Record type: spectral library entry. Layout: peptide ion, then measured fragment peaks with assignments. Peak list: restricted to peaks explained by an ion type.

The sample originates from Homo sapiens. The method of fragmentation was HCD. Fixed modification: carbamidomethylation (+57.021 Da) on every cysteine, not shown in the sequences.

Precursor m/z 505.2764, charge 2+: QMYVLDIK
129.103: 35 <y1-18>
130.087: 20 <y1-17>
136.077: 75 <Y immonium>
147.114: 47 <y1>
185.166: 5 <int. VL-28>
201.125: 5 <int. LD-28>
213.161: 3 <int. VL>
229.120: 6 <int. LD>
232.113: 13 <a2>
235.145: 24 <int. YV-28>
242.097: 26 <b2-18>
242.188: 11 <y2-18>
243.081: 6 <b2-17>
243.170: 2 <y2-17>
260.108: 6 <b2>
260.198: 100 <y2>
263.141: 17 <int. YV>
267.118: 2 <int. MY-28>
295.113: 3 <int. MY>
328.189: 14 <int. VLD>
342.204: 2 <int. LDI>
375.226: 23 <y3>
405.162: 16 <b3-18>
406.145: 18 <b3-17>
423.172: 5 <b3>
441.274: 2 <int. VLDI>
488.311: 54 <y4>
491.253: 17 <int. YVLD>
496.271: 20 <p-18(2+)>
587.380: 35 <y5>
617.317: 9 <b5-18>
732.342: 56 <b6-18>
750.444: 41 <y6>
881.484: 5 <y7>
Posterior probability: 99%

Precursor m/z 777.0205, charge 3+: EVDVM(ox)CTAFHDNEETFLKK
120.081: 17 <F immonium>
129.102: 55 <y1-18>
130.086: 5 <y1-17>
147.113: 12 <y1>
187.108: 32 <int. VD-28>
201.124: 100 <a2>
211.108: 30 <b2-18>
215.103: 10 <int. VD>
229.118: 16 <b2>
242.187: 12 <int. LK>
247.112: 6 <int. VM(ox)>
257.198: 6 <y2-18>
258.182: 5 <y2-17>
275.208: 35 <y2>
308.073: 9 <int. M(ox)C>
326.135: 38 <b3-18>
344.146: 15 <b3>
362.138: 14 <int. DVM(ox)>
388.292: 13 <y3>
425.203: 10 <b4-18>
535.361: 8 <y4>
572.241: 5 <b5-18>
630.815: 12 <y10(2+)>
636.411: 4 <y5>
704.350: 5 <y11(2+)>
704.851: 5 <y11(2+) M+1>
739.866: 8 <y12(2+)>
781.383: 4 <y13-18(2+)>
790.393: 7 <y13(2+)>
790.894: 7 <y13(2+) M+1>
861.899: 11 <y14-17(2+)>
870.407: 21 <y14(2+)>
870.909: 25 <y14(2+) M+1>
894.495: 4 <y7>
911.925: 18 <y15-64(2+)>
943.923: 17 <y15(2+)>
961.454: 5 <y16-64(2+)>
993.458: 7 <y16(2+)>
1008.535: 11 <y8>
1018.971: 14 <y17-64(2+)>
1050.973: 9 <y17(2+)>
1051.468: 13 <y17(2+) M+1>
1123.562: 20 <y9>
1260.623: 23 <y10>
1407.690: 13 <y11>
1579.770: 5 <y13>
Posterior probability: 99%

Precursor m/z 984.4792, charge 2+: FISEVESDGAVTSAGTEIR
175.119: 16 <y1>
201.123: 9 <int. IS>
217.081: 36 <int. SE>
229.117: 11 <int. EV>
233.164: 60 <a2>
261.159: 38 <b2>
288.202: 22 <y2>
298.138: 8 <int. SEV-18>
316.150: 40 <int. SEV>
330.178: 10 <b3-18>
348.190: 16 <b3>
417.245: 8 <y3>
429.235: 4 <int. ISEV>
431.177: 3 <int. VESD>
449.239: 7 <a4>
459.221: 26 <b4-18>
477.233: 31 <b4>
518.290: 3 <y4>
558.288: 11 <b5-18>
575.316: 34 <y5>
646.351: 27 <y6>
705.342: 3 <b6>
733.381: 47 <y7>
834.429: 94 <y8>
889.393: 3 <b8-18>
907.406: 3 <b8>
933.496: 60 <y9>
1004.526: 17 <y10>
1035.460: 7 <b10>
1061.556: 79 <y11>
1176.583: 38 <y12>
1245.598: 3 <y13-18>
1263.614: 92 <y13>
1392.657: 100 <y14>
1491.724: 35 <y15>
1620.762: 6 <y16>
1707.801: 30 <y17>
Posterior probability: 99%

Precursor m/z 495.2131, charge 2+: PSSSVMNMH
110.072: 56 <H immonium>
156.077: 100 <y1>
157.097: 59 <a2>
167.082: 19 <b2-18>
185.092: 37 <b2>
246.092: 13 <int. MN>
254.114: 18 <b3-18>
269.107: 7 <y2-18>
272.124: 5 <b3>
287.117: 34 <y2>
341.145: 12 <b4-18>
345.160: 7 <int. VMN>
359.157: 6 <b4>
384.134: 5 <y3-17>
394.166: 5 <y7-18(2+)>
401.160: 29 <y3>
430.229: 7 <a5>
440.214: 7 <b5-18>
458.226: 6 <b5>
515.175: 6 <y4-17>
532.201: 38 <y4>
589.260: 5 <b6>
631.269: 12 <y5>
701.273: 5 <y6-17>
703.308: 6 <b7>
718.302: 16 <y6>
787.320: 5 <y7-18>
788.314: 9 <y7-17>
805.334: 42 <y7>
874.357: 6 <y8-18>
875.344: 11 <y8-17>
892.365: 52 <y8>
Posterior probability: 99%